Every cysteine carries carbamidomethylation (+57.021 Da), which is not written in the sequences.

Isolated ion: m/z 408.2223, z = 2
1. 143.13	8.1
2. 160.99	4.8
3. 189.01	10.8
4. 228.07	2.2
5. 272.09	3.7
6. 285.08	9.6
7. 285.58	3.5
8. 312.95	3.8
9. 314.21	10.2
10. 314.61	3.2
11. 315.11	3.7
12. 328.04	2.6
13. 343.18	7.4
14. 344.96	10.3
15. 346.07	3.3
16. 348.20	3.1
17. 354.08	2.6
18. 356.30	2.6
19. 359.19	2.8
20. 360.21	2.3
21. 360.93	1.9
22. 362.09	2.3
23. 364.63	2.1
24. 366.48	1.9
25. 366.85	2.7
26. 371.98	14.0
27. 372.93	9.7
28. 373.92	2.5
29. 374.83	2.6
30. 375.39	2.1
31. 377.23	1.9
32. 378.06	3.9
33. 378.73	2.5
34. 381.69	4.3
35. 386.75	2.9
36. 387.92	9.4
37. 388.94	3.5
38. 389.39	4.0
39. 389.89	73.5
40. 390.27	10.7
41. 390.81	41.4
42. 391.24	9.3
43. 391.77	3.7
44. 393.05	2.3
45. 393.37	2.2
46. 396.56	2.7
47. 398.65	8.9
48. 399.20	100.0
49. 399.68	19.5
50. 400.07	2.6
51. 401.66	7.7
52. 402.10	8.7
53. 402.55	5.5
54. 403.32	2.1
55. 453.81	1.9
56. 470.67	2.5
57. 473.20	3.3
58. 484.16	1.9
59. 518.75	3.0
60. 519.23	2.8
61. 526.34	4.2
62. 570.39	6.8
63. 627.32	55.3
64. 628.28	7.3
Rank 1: VAGGSATPR
P(correct): 60%
Alternative assignments: none
Fragment matches: 399.20 = precursor-H2O(2+), 371.98 = b5, 314.21 = y7-H2O(2+), 285.08 = b4, 143.13 = a2, 272.09 = y2, 354.08 = b5-H2O, 228.07 = b3

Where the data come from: organism=Mus musculus. Experimental condition: material: retina. The protease used was trypsin. Note that the data were acquired on Orbitrap Eclipse with CID fragmentation. The fragment scans are low resolution (about ±0.5 m/z).